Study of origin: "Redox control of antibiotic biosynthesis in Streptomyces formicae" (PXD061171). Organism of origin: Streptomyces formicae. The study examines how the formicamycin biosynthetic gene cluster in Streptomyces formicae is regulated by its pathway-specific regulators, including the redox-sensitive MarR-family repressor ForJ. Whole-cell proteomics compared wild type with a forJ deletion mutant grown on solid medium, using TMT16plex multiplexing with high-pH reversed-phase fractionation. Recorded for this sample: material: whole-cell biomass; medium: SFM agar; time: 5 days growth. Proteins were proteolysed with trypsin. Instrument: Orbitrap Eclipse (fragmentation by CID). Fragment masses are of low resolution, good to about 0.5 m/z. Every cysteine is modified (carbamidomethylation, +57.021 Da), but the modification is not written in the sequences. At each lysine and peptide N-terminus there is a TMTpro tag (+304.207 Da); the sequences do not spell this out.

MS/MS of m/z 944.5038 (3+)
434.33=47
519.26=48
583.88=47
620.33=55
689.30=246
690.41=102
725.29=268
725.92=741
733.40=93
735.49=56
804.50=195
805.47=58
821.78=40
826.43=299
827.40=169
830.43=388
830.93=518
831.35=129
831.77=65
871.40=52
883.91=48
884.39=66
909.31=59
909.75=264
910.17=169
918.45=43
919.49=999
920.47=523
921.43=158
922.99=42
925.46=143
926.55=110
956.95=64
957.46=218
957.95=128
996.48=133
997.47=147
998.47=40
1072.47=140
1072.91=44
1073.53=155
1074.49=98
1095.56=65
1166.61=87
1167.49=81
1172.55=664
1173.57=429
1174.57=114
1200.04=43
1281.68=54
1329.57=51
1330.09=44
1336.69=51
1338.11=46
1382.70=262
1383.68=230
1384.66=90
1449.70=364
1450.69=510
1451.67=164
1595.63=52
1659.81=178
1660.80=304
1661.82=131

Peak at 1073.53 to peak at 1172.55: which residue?
The separation is 99.02, consistent with valine (V) at residue mass 99.07.

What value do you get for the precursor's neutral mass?
2830.490 Da. Working: subtract the proton mass 1.00728 from the m/z, then multiply by 3.

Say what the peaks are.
[(519.26, "y4"), (689.30, "y6 +GI"), (826.43, "y7 +H"), (925.46, "y8 +V"), (996.48, "y9 +A"), (1095.56, "y10 +V"), (1166.61, "y11 +A"), (583.88, "y11^2"), (1281.68, "y12 +D"), (1449.70, "y14 +PA"), (725.29, "y14^2"), (1659.81, "y16 +PI"), (830.93, "y16^2"), (957.46, "y19^2 +PGV"), (434.33, "b1 +E"), (620.33, "b2 +W"), (733.40, "b3 +L"), (804.50, "b4 +A"), (919.49, "b5 +D"), (1073.53, "b7 +PG"), (1172.55, "b8 +V"), (1382.70, "b10 +PI"), (918.45, "b15^2"), (1072.47, "b18^2 +AVH"), (909.75, "b15-H2O^2"), (690.41, "y6 iso1"), (805.47, "b4 iso1"), (827.40, "y7 iso1"), (920.47, "b5 iso1"), (1074.49, "b7 iso1"), (1173.57, "b8 iso1"), (1383.68, "b10 iso1")]

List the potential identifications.
EWLADPGVPIPADAVAVHGITNER
Estimated probability: 0.99

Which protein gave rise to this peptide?
Putative DNA polymerase III epsilon subunit (KY5_6315, A0A291QIQ6), residues 43 to 66.

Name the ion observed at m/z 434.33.
m/z 434.33 is b1: the first residue (E), charge 1+.